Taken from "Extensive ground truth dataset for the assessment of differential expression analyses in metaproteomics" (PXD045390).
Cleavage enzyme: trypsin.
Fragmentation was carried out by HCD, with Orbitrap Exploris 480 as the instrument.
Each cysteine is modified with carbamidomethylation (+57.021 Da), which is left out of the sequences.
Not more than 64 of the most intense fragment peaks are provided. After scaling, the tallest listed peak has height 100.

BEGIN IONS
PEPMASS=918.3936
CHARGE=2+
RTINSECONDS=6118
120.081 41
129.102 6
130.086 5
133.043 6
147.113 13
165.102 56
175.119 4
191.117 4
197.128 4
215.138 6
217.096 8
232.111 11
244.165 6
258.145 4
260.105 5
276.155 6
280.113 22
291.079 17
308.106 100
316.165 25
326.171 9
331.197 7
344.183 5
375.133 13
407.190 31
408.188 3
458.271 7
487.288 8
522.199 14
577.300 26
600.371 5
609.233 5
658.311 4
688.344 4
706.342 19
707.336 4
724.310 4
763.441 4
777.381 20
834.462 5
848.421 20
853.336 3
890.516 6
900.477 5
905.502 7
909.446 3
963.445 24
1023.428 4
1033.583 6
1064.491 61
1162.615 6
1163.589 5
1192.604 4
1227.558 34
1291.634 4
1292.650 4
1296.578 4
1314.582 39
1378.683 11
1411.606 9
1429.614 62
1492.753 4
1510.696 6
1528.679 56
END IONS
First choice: FCVDSYTDAAEGIMEK 70% / FCVDSYTDAAEGLMEK 25%
Ion assignments for the leading candidate:
120.081	imm(F)
129.102	y1-H2O
130.086	y1-NH3
133.043	imm(C(cam))
147.113	y1
232.111	internal CV-CO
258.145	y2-H2O
260.105	internal CV
276.155	y2
280.113	a2
308.106	b2
375.133	internal CVD
407.190	y3
522.199	b4
577.300	y5
609.233	b5
706.342	y6
777.381	y7
848.421	y8
963.445	y9
1064.491	y10
1227.558	y11
1296.578	y12-H2O
1314.582	y12
1528.679	y14